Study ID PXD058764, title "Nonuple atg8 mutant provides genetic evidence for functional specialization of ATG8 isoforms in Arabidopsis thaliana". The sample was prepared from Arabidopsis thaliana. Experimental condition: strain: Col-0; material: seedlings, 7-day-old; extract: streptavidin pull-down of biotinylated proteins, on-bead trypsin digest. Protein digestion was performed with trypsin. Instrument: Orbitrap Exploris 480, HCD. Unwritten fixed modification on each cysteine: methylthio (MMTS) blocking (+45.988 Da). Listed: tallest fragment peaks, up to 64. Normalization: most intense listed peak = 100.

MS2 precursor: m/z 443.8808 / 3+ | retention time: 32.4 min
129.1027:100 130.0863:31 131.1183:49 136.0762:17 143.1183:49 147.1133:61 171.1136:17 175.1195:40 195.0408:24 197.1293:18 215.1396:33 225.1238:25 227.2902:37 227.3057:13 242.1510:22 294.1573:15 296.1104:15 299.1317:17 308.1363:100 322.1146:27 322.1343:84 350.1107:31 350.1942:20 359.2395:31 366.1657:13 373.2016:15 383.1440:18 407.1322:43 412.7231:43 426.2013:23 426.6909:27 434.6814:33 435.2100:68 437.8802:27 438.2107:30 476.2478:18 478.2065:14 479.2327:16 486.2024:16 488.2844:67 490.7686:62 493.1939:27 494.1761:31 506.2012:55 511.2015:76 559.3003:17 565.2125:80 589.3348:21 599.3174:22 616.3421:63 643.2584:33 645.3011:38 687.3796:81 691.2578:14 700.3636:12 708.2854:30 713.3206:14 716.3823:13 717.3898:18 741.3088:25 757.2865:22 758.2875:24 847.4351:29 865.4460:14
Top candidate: DN[Ammonia-loss]HGVHAQEALR (confidence 75%)
Neutral mass: 1328.621 Da
Fragment ions: 175.12 (y1), 195.04 (b2-H2O), 294.16 (internal HGV), 322.11 (a3), 322.13 (b6(2+)), 350.11 (b3), 359.24 (y3), 373.20 (y10(3+)), 407.13 (b4), 412.72 (y7(2+)), 437.88 (precursor-H2O(3+)), 438.21 (precursor-NH3(3+)), 478.21 (a5), 486.20 (b9(2+)), 488.28 (y4), 490.77 (y9(2+)), 506.20 (b5), 559.30 (y10(2+)), 599.32 (y5-NH3), 616.34 (y5), 643.26 (b6), 687.38 (y6)